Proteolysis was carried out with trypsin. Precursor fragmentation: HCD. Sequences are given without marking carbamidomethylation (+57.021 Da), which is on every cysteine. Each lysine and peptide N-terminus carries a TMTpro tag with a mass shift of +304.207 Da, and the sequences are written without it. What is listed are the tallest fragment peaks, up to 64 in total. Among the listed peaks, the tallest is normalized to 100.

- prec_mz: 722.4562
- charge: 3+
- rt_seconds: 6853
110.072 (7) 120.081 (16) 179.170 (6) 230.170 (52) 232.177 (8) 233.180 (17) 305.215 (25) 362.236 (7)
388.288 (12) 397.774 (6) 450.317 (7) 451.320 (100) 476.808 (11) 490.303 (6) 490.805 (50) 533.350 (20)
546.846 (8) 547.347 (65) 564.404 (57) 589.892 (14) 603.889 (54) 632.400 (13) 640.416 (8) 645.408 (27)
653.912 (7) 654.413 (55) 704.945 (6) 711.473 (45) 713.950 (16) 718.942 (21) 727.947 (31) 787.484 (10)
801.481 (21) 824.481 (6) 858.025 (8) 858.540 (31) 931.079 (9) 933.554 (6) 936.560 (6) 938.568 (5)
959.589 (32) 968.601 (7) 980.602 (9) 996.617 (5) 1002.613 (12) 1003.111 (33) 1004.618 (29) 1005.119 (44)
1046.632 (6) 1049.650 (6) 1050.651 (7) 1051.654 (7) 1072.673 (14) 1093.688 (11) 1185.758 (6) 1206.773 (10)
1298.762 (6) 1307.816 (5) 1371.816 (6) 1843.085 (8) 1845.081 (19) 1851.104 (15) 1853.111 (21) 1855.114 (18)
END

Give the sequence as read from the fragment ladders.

Given a precursor m/z of 722.4562 and a charge of 3+, the neutral mass equals 2164.347 Da.

y series (read from the C-terminus; start 19.018, water plus a proton):
y1 451.320: +432.302 = K(+304.21)
y2 564.404: +113.084 = L/I
y3 711.473: +147.069 = F
y4 858.540: +147.067 = F
y5 959.589: +101.049 = T
y6 1072.673: +113.084 = L/I
y7 1185.758: +113.085 = L/I
y9 1371.816: +186.058 = perhaps A + D, or E + G (order unknown)
Step from the final y ion to the whole peptide (MH+): 793.54 = perhaps G + K(+304.21), after taking off the terminal +304.21 (order unknown)

b series from the N-terminal end, starting value H+ (1.007):
b1 362.236: +361.229 = G with the terminal +304.21
b ion 980.602: +618.366 = perhaps K(+304.21) + W (order unknown)
b ion 1093.688: +113.086 = L/I
b ion 1206.773: +113.085 = L/I
b ion 1307.816: +101.043 = T

Joining the ladders at b 362.236 and y 1371.816: 432.31 = K(+304.21)

These singly charged ions give only part of the sequence: GK[gap 186.058]LLTFFLK. L = Leu or Ile.

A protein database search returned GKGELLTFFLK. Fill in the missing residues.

186.058 Da is GE, whose residues add up to 186.064.
The whole peptide comes to 2164.344 Da, against 2164.347 measured.

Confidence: 0.99
Identified fragments: immonium F (120.081), cleaved tag (305.215), b_1 (362.236), b_2++ (397.774), y_1 (451.320), b_4++ (490.805), b_5++ (547.347), y_2 (564.404), b_6++ (603.889), b_7-H2O++ (645.408), b_7++ (654.413), y_3 (711.473), b_8-H2O++ (718.942), b_8++ (727.947), b_9++ (801.481), b_10++ (858.025), y_4 (858.540), y_5 (959.589), b_4 (980.602), y_6 (1072.673), b_5 (1093.688), y_7 (1185.758), b_6 (1206.773), b_7 (1307.816), y_9 (1371.816)